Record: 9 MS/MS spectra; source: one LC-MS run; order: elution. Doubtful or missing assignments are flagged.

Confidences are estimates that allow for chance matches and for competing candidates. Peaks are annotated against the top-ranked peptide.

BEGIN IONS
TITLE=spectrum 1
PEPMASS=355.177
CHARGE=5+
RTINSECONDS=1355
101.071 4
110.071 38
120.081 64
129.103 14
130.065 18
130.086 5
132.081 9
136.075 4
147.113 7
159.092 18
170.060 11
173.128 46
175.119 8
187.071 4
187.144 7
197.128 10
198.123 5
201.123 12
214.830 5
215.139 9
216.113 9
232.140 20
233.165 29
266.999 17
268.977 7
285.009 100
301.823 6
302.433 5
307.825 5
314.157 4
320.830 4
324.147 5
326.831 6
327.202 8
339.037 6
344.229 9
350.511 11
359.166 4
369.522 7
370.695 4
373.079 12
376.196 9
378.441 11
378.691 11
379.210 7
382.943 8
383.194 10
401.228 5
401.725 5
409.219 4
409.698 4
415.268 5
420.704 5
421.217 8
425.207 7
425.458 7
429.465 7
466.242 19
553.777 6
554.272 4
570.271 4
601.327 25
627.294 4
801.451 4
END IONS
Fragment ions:
- y1, 175.119
- y3, 376.196
- y4, 570.271
- y5, 627.294
- y5 2+, 314.157
- y6 2+, 370.695
- y7 2+, 421.217
- y8 3+, 326.831
- y9 3+, 350.511
- y10 2+, 553.777
- y10 3+, 369.522
- y3-NH3, 359.166
- a2, 216.113
- imm(H), 110.071
- imm(W), 159.092
Possible sequences:
1) GWHWVGAHTLGH[+57.0215]NSR	moderate

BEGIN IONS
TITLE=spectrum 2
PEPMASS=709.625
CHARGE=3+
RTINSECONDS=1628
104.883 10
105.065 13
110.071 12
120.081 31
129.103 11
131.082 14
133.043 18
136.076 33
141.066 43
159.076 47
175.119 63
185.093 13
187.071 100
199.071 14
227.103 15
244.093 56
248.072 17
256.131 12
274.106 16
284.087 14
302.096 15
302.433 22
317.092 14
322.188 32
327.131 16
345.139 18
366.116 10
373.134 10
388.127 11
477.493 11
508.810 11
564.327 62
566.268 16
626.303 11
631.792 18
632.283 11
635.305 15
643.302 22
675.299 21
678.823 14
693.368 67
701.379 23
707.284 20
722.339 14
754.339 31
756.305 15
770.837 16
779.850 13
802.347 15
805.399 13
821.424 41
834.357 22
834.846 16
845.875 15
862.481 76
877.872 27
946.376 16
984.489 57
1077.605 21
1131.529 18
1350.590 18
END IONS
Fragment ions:
- y1, 175.119
- y2, 322.188
- y4, 564.327
- y5, 693.368
- y6, 821.424
- y7, 984.489
- y8, 1131.529
- y8 2+, 566.268
- y9 2+, 631.792
- y10 2+, 675.299
- y12 2+, 754.339
- y13 2+, 834.357
- y14 2+, 877.872
- b2, 187.071
- b3, 244.093
- b4, 373.134
- y10-CH4SO 2+, 643.302
- y12-CH4SO 2+, 722.339
- y14-CH4SO 2+, 845.875
- a2, 159.076
- a4, 345.139
- int SC[+57.0215], 248.072
- int GES, 274.106
- int SMM[+15.9949], 366.116
- imm(F), 120.081
- imm(C(cam)), 133.043
- imm(Y), 136.076
Possible sequences:
1) ADGESC[+57.0215]SASMM[+15.9949]YQEGK[+57.0215]FR	moderate

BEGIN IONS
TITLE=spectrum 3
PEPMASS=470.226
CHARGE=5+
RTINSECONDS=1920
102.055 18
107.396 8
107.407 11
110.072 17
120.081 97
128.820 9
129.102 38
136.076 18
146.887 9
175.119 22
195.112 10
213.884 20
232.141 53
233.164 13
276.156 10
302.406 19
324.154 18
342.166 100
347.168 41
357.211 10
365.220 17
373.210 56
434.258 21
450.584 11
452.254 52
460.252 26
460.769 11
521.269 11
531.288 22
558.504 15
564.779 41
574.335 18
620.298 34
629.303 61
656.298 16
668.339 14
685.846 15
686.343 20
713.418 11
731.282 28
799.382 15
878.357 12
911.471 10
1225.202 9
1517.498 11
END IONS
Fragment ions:
- y1, 175.119
- y2, 232.141
- y3, 347.168
- y4, 460.252
- y5, 531.288
- y6, 668.339
- y7, 799.382
- y9 2+, 521.269
- y10 2+, 564.779
- y11 2+, 629.303
- y12 2+, 685.846
- y11-H2O 2+, 620.298
- imm(E), 102.055
- imm(H), 110.072
- imm(F), 120.081
- y12 2+ isotope, 686.343
Possible sequences:
1) VNKDDEEFIESNKMHAIN[+0.9840]GR	very high

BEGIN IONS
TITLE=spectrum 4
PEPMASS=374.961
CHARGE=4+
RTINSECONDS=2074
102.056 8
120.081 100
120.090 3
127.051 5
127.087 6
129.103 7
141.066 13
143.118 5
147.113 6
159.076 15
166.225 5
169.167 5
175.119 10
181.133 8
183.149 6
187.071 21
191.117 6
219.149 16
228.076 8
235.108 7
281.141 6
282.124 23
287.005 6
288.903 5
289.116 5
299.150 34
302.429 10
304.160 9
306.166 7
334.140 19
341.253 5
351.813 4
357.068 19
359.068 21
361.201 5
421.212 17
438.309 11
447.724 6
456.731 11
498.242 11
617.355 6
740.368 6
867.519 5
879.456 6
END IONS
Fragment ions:
- y1, 175.119
- y2, 304.160
- y3, 498.242
- y4 2+, 306.166
- y5, 740.368
- y6 2+, 421.212
- y6 3+, 281.141
- y7 2+, 456.731
- b3, 341.253
- b4, 438.309
- y7-H2O 2+, 447.724
- imm(E), 102.056
- imm(F), 120.081
Possible sequences:
1) KLVPFATELH[+57.0215]ER	moderate

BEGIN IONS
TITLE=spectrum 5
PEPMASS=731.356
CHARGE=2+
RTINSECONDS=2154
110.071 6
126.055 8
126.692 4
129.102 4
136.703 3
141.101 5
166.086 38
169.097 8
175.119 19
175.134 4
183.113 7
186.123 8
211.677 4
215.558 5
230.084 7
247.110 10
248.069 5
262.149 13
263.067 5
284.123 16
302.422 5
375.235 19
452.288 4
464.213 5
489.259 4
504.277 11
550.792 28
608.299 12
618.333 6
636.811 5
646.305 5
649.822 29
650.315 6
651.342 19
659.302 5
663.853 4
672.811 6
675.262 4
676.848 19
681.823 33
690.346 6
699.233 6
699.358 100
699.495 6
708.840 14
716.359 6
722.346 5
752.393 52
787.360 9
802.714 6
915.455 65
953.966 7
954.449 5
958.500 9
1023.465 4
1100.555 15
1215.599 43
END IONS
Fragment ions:
- y1, 175.119
- y2, 262.149
- y3, 375.235
- y4, 504.277
- y5, 651.342
- y6, 752.393
- y7, 915.455
- y8, 1100.555
- y8 2+, 550.792
- y9, 1215.599
- y9 2+, 608.299
- y10 2+, 681.823
- b2, 247.110
- y10-CH4SO 2+, 649.822
- y10-H2O 2+, 672.811
- b2-CH4SO, 183.113
- prec-CH4SO 2+, 699.358
- prec-H2O 2+, 722.346
- int DK[+57.0215]Y, 464.213
Possible sequences:
1) VM[+15.9949]DK[+57.0215]YTFELSR	moderate

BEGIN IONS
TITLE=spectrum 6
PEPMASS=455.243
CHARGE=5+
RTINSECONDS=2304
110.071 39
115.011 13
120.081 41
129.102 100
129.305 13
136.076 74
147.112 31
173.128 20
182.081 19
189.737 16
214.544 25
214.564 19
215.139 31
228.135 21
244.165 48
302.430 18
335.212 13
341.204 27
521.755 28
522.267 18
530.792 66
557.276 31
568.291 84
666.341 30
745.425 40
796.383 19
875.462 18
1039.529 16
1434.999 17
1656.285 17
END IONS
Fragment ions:
- y1, 147.112
- y2, 244.165
- y9 2+, 521.755
- y10 2+, 557.276
- y18 3+, 666.341
- b6, 745.425
- b9 2+, 530.792
- y1-H2O, 129.102
- b9-NH3 2+, 522.267
- int VQ, 228.135
- imm(H), 110.071
- imm(F), 120.081
- imm(Y), 136.076
Possible sequences:
1) KFVQGK[+57.0215]SIDVAC[+57.0215]HPGYALPK	very low

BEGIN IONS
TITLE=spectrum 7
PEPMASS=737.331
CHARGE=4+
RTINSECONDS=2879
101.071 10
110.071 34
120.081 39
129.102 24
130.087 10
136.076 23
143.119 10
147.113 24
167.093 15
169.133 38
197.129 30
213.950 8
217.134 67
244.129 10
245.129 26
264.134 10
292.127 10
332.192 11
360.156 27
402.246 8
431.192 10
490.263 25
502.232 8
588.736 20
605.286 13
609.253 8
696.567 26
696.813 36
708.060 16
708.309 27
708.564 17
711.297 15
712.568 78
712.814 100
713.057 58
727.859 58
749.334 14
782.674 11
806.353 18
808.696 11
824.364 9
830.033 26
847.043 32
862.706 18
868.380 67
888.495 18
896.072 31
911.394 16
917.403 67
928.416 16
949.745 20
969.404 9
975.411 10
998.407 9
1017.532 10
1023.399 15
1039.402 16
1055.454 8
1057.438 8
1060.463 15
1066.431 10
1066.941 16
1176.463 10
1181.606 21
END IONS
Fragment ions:
- y1, 147.113
- y3, 332.192
- y5, 490.263
- y6, 605.286
- y10, 1039.402
- y11, 1176.463
- y11 2+, 588.736
- y19 2+, 969.404
- y20 2+, 1066.431
- y20 3+, 711.297
- y22 3+, 782.674
- y23 3+, 806.353
- y24 3+, 830.033
- y25 3+, 868.380
- y26 3+, 917.403
- y27 3+, 949.745
- y27 4+, 712.568
- b2, 197.129
- y1-H2O, 129.102
- y1-NH3, 130.087
- y20-H2O 2+, 1057.438
- a2, 169.133
- int AAT, 244.129
- int PFD, 360.156
- int PFDA, 431.192
- int PFDAA, 502.232
- imm(Q), 101.071
- imm(H), 110.071
- imm(F), 120.081
- y27 4+ isotope, 712.814
- y20 2+ isotope, 1066.941
Possible sequences:
1) VPFDAATLH[+57.0215]TSTAMAAQHGM[+15.9949]DDDGTGQK	very low

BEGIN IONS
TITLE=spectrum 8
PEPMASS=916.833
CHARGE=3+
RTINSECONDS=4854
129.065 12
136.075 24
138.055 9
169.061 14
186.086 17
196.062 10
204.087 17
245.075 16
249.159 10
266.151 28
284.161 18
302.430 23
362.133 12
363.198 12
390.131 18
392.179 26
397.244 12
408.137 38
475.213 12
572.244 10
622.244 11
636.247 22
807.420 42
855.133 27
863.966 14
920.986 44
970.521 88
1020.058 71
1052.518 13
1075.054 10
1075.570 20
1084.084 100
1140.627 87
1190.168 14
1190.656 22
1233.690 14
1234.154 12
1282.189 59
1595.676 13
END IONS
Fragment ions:
- y3, 363.198
- y13 2+, 807.420
- y14 2+, 863.966
- y15 2+, 920.986
- y16 2+, 970.521
- y17 2+, 1020.058
- y18 2+, 1084.084
- y19 2+, 1140.627
- y20 2+, 1190.168
- y21 2+, 1233.690
- y22 2+, 1282.189
- y22 3+, 855.133
- b2, 186.086
- y18-NH3 2+, 1075.570
- b2-NH3, 169.061
- int PSV-H2O, 266.151
- int PSV, 284.161
- int PSVL, 397.244
Possible sequences:
1) GQPSVLQVVNLPIVERPVC[+57.0215]K[+57.0215]DSTR	very low

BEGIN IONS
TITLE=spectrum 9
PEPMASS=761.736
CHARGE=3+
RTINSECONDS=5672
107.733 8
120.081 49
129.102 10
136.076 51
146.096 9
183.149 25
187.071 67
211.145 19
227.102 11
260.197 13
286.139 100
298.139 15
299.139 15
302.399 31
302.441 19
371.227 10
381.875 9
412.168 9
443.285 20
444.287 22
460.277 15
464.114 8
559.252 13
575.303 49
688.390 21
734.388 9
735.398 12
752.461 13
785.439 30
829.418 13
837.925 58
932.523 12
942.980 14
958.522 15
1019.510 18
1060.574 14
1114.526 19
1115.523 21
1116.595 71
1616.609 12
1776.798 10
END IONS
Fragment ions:
- y4, 575.303
- y5, 688.390
- y6, 785.439
- y7, 932.523
- y9, 1116.595
- y14 2+, 837.925
- y16 2+, 942.980
- b2, 187.071
- b3, 286.139
- y1-H2O, 129.102
- y14-NH3 2+, 829.418
- int LP-CO, 183.149
- int LP, 211.145
- int PE, 227.102
- int PEA, 298.139
- int PEANF, 559.252
- imm(F), 120.081
Possible sequences:
1) GEVLPLPEANFPSFPLPHH[+57.0215]K	very low
2) GEVLPLPEANFPSFPLPH[+57.0215]HK	very low
The peaks do not settle the modification site.

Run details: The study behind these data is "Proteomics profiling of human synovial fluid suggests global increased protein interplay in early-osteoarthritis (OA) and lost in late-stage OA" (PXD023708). Origin (species): Homo sapiens. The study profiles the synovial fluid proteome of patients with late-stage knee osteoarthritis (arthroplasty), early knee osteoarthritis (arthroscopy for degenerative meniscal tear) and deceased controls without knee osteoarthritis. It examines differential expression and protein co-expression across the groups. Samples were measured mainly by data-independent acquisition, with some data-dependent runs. Conditions of this sample: material: synovial fluid; clinical group: knee osteoarthritis. The peptides come from proteins digested with trypsin. Instrument: Q Exactive HF-X, HCD.